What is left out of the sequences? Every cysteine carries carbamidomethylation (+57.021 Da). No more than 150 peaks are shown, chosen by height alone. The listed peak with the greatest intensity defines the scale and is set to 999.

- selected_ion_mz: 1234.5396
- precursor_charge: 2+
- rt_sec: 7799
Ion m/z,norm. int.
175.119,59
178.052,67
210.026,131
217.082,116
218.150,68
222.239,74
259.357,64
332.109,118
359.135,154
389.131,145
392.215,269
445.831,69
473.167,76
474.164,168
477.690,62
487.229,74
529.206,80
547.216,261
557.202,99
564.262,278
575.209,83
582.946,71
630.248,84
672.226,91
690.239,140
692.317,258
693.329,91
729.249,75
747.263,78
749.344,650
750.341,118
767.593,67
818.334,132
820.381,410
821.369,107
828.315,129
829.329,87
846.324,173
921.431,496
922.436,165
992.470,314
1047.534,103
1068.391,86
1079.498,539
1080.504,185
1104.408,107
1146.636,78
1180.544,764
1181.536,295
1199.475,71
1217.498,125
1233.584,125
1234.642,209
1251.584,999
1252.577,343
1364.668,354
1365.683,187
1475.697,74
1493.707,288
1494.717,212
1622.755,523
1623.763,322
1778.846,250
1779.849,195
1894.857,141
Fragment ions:
mz,ion
218.150,y2
392.215,y4
564.262,y6
692.317,y8
749.344,y9
820.381,y10
921.431,y11
992.470,y12
1079.498,y13
1180.544,y14
1251.584,y15
1364.668,y16
1493.707,y17
1622.755,y18
1778.846,y20
217.082,b2
332.109,b3
389.131,b4
575.209,b5
690.239,b6
747.263,b7
846.324,b8
1104.408,b10
1217.498,b11
1475.697,y17-H2O
557.202,b5-H2O
672.226,b6-H2O
729.249,b7-H2O
828.315,b8-H2O
1199.475,b11-H2O
547.216,a5
818.334,a8
359.135,int(DGW)
474.164,int(DGWD)
750.341,y9 13C
922.436,y11 13C
1080.504,y13 13C
1252.577,y15 13C
1365.683,y16 13C
1494.717,y17 13C
1623.763,y18 13C
1779.849,y20 13C
Likeliest peptide: SEDGWDGVEELATSATAGGAGDSSAK
Chance of being right: 99%
Also possible: none in contention
Chemical formula: C100H154N28O45
Precursor mass error: +1.0 ppm
Intensity explained: 82%
Cleavages seen: 20 of 25
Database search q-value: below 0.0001
Source protein: Ribosomal protein L9 domain-containing protein (LtaPh_0802300, A0A640K9C0)
Protein positions: 221-246
Protein's organism: Leishmania tarentolae
Measured neutral mass: 2467.065 Da

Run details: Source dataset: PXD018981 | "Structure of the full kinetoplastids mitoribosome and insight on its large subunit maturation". Organisms in this study: Leishmania tarentolae and Trypanosoma cruzi cruzi. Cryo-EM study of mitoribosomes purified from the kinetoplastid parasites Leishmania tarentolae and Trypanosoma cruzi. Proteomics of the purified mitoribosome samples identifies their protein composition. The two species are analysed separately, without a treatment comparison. Proteolysis was carried out with trypsin. Mass spectrometer Q Exactive, fragmentation HCD.